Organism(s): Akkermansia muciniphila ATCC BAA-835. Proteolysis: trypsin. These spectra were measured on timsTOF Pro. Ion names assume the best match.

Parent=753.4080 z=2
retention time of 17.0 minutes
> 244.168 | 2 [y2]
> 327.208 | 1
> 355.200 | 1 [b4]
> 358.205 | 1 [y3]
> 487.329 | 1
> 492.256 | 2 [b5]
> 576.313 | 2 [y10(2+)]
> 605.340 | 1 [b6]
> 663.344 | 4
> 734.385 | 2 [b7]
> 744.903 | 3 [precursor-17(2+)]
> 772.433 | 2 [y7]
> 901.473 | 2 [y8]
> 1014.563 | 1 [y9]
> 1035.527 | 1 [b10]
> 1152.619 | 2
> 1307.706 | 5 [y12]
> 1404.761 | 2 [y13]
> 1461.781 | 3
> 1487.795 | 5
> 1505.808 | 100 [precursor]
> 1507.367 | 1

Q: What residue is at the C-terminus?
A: K (lysine).

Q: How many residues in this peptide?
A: A total of 14 residues.

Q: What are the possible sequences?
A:
1. TPGVHLEGPFINPK: almost certain

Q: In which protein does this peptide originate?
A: N-acetylglucosamine-6-phosphate deacetylase (Amuc_0948, B2UQP5), residues 124 to 137.

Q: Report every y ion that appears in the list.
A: y2, y3, y7, y8, y9, y10, y12 and y13.

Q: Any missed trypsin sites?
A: There are none.

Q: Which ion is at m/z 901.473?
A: The ion y8 gives the peak at m/z 901.473; it corresponds to the last 8 residues (EGPFINPK), charge 1+.